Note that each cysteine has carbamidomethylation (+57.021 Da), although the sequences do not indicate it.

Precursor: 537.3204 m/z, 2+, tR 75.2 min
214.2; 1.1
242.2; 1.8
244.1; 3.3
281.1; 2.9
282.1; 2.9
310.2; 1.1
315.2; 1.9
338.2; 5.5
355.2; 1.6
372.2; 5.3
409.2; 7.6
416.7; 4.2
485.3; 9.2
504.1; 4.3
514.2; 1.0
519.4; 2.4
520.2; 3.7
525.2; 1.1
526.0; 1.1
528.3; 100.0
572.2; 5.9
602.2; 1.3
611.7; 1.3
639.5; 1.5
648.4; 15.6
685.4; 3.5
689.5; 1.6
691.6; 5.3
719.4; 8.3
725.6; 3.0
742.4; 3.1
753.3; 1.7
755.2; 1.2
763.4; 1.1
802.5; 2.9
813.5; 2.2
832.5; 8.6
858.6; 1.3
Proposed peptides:
#1 QLLAYLGAPK, 99%
Chemical formula: C51H84N12O13
Mass error: -1.7 ppm
Matched intensity: 81%
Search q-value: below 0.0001
Measured neutral mass: 1072.626 Da
Matched peaks:
244.1	y2
315.2	y3
338.2	b3-NH3
372.2	y4
409.2	b4-NH3
416.7	y8 2+
485.3	y5
528.3	parent-H2O 2+
572.2	b5-NH3
648.4	y6
685.4	b6-NH3
719.4	y7
742.4	b7-NH3
802.5	a8
813.5	b8-NH3
832.5	y8

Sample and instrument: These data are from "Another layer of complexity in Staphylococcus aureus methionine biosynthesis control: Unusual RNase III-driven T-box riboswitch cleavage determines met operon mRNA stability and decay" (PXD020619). This one is from Staphylococcus aureus subsp. aureus str. Newman. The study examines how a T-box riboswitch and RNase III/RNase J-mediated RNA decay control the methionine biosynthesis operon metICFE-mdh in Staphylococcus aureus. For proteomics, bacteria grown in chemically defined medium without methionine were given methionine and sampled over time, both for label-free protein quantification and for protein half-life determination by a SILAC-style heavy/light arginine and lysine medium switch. Recorded for this sample: strain: Newman; material: cells; medium: chemically defined medium without methionine; treatment: methionine addition after methionine deprivation; dose: 10 mM methionine; time: 240 min after methionine addition; method: Orbitrap Elite, label-free. Digestion protease: trypsin. Method used for fragmentation: CID. Expect fragment mass errors of up to 0.5 m/z.